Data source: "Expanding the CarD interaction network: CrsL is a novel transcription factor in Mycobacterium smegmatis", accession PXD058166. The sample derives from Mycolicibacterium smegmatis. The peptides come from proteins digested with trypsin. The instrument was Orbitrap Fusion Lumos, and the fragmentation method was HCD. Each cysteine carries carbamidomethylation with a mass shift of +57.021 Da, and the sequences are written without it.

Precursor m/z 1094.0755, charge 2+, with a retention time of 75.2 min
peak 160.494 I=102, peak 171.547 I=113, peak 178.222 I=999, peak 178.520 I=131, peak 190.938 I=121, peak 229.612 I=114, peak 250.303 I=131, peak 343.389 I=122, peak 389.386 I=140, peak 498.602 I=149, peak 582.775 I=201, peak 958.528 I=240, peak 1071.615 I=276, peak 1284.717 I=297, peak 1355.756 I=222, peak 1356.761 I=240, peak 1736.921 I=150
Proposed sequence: TVGMSGADLANVINEAALLTAR
Confidence in the match: low, 60%
Observed mass: 2186.136 Da
Explained peaks:
peak 160.494 I=102 <none>, peak 171.547 I=113 <none>, peak 178.222 I=999 <none>, peak 178.520 I=131 <none>, peak 190.938 I=121 <none>, peak 229.612 I=114 <none>, peak 250.303 I=131 <none>, peak 343.389 I=122 <none>, peak 389.386 I=140 <none>, peak 498.602 I=149 <none>, peak 582.775 I=201 <none>, peak 958.528 I=240 <y9>, peak 1071.615 I=276 <y10>, peak 1284.717 I=297 <y12>, peak 1355.756 I=222 <y13>, peak 1356.761 I=240 <y13 M+1>, peak 1736.921 I=150 <none>